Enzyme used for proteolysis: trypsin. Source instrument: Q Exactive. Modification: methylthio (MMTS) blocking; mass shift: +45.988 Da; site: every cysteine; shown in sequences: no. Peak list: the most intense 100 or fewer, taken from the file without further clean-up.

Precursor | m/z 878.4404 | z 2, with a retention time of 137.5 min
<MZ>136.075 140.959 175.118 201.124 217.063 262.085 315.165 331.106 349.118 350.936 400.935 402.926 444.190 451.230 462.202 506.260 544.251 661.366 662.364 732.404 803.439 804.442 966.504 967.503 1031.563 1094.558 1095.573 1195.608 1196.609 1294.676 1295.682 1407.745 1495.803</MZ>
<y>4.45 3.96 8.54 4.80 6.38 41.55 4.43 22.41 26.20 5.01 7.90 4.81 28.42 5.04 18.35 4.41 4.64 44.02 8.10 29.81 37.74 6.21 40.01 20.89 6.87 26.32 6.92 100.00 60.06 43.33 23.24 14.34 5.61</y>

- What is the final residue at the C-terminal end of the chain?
  That is arginine (R).

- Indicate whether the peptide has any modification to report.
  Yes. The peptide carries the following: oxidation on M1.

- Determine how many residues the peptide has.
  15 amino acid residues.

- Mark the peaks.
  1195.608 = y10; 1196.609 = y10 M+1; 661.366 = y5; 1294.676 = y11; 262.085 = b2; 966.504 = y8; 803.439 = y7; 732.404 = y6; 444.190 = b4-H2O; 1094.558 = y9; 349.118 = b3; 1295.682 = y11 M+1; 331.106 = b3-H2O; 967.503 = y8 M+1; 462.202 = b4; 175.118 = y1; 662.364 = y5 M+1; 804.442 = y7 M+1; 451.230 = y3; 201.124 = internal SL; 136.075 = immonium Y; 315.165 = internal NSL

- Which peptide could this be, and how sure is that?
  M(+15.99)NSLVTQYAAPLFER (prob. 99%)

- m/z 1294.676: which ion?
  The identity of the m/z 1294.676 peak is y11: the last 11 residues (VTQYAAPLFER), charge 1+.

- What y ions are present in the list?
  y1, y3, y5, y6, y7, y8, y9, y10 and y11.

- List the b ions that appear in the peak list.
  b2, b3 and b4.

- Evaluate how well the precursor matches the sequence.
  That is an error of +0.1 ppm, since the calculated m/z is 878.4404.